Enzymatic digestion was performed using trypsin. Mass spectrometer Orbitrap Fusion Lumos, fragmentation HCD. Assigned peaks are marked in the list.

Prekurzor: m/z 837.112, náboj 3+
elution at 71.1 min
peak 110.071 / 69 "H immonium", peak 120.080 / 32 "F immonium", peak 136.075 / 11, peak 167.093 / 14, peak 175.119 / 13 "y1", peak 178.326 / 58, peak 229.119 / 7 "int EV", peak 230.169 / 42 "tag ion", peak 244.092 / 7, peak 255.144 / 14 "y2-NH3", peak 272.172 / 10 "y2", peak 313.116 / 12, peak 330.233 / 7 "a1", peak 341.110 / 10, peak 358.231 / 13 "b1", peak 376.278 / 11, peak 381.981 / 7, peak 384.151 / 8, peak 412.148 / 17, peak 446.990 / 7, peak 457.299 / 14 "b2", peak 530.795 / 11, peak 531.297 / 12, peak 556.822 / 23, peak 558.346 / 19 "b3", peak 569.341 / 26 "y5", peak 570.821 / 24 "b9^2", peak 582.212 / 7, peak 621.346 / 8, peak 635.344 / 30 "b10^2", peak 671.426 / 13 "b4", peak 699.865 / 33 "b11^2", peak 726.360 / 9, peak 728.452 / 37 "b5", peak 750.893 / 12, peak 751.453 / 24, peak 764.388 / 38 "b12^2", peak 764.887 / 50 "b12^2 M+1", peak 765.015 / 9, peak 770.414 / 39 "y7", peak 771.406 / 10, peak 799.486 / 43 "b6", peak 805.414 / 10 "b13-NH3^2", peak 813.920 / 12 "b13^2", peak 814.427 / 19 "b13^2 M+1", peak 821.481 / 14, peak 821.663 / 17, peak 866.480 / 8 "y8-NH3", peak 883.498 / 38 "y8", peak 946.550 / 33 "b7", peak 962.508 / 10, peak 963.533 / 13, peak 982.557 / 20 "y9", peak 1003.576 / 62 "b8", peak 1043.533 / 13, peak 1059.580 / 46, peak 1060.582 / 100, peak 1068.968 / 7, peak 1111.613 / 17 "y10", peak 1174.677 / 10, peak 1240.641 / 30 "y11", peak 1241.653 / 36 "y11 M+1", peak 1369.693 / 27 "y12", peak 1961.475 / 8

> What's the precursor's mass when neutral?
2508.314 Da. Working: subtract the proton mass 1.00728 from the m/z, then multiply by 3.

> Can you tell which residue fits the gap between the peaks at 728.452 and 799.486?
A residue mass of 71.037, that of alanine (A), matches the observed gap of 71.034.

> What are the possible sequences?
(+229.16)-QVTLGAFGHEEEVISNPLSPR
Confidence: 0.99

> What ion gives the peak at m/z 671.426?
m/z 671.426 is labelled b4, which refers to the first 4 residues (QVTL), charge 1+.

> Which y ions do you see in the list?
y1, y2, y5, y7, y8, y9, y10, y11 and y12.

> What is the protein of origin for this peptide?
Phosphorylase b kinase regulatory subunit beta (PHKB, Q93100), residues 809 to 829.